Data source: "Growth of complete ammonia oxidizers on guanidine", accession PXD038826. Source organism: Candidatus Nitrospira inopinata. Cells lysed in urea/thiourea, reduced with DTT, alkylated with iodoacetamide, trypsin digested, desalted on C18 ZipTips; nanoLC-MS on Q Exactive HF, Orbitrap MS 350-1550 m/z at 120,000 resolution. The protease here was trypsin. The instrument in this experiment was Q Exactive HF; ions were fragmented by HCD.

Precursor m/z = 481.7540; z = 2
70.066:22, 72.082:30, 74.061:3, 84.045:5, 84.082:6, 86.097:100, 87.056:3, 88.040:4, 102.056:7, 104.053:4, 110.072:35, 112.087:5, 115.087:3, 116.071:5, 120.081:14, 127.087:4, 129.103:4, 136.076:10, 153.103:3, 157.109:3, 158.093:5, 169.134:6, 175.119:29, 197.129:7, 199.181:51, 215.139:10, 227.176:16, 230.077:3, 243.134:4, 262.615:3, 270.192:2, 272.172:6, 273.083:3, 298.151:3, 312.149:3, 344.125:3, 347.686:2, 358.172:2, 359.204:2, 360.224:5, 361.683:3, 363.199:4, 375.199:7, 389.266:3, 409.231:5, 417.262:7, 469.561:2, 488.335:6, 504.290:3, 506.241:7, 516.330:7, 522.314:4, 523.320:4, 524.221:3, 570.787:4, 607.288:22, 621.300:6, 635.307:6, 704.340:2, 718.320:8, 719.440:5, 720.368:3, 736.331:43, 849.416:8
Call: LLETMAER
Probability: 99%
Lower-ranked matches: none close
Calculated monoisotopic mass: 961.4903 Da
Error: +3.3 ppm
Explained intensity: 56%
Backbone bonds with an ion: 6 of 7
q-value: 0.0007
Species: Candidatus Nitrospira
Precursor neutral mass: 961.493 Da
Order not fixed by the main ion series: A6-E7
Identified fragments:
70.066:22 n/a, 72.082:30 n/a, 74.061:3 imm. T, 84.045:5 imm. E-H2O, 84.082:6 n/a, 86.097:100 imm. L/I, 87.056:3 n/a, 88.040:4 n/a, 102.056:7 imm. E, 104.053:4 imm. M, 110.072:35 n/a, 112.087:5 imm. R-NH3, 115.087:3 n/a, 116.071:5 n/a, 120.081:14 n/a, 127.087:4 n/a, 129.103:4 n/a, 136.076:10 n/a, 153.103:3 n/a, 157.109:3 y1-H2O+, 158.093:5 y1-NH3+, 169.134:6 n/a, 175.119:29 y1+, 197.129:7 n/a, 199.181:51 a2+, 215.139:10 internal LE-CO, 227.176:16 b2+, 230.077:3 n/a, 243.134:4 internal LE, 262.615:3 n/a, 270.192:2 n/a, 272.172:6 n/a, 273.083:3 n/a, 298.151:3 n/a, 312.149:3 n/a, 344.125:3 n/a, 347.686:2 n/a, 358.172:2 y3-NH3+, 359.204:2 n/a, 360.224:5 n/a, 361.683:3 n/a, 363.199:4 n/a, 375.199:7 y3+, 389.266:3 n/a, 409.231:5 n/a, 417.262:7 n/a, 469.561:2 n/a, 488.335:6 n/a, 504.290:3 n/a, 506.241:7 y4+, 516.330:7 n/a, 522.314:4 n/a, 523.320:4 n/a, 524.221:3 n/a, 570.787:4 n/a, 607.288:22 y5+, 621.300:6 n/a, 635.307:6 n/a, 704.340:2 n/a, 718.320:8 y6-H2O+, 719.440:5 n/a, 720.368:3 n/a, 736.331:43 y6+, 849.416:8 y7+